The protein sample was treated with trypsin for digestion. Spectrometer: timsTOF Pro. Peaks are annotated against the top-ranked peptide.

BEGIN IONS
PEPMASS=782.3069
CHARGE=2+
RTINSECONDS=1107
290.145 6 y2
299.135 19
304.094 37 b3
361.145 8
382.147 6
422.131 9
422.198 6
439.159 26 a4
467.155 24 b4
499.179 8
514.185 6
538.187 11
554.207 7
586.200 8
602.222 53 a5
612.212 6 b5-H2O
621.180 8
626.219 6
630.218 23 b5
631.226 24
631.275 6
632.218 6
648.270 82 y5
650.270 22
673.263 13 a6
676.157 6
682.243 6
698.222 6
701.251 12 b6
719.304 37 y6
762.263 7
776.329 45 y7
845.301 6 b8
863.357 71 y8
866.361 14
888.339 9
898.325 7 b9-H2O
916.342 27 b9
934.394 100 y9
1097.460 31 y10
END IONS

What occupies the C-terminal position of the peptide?
It is arginine (R).

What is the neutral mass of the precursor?
It comes to 1562.599 Da, via (m/z − 1.00728) × 2.

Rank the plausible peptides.
GMDYYASGAPC(cam)TDR, 0.99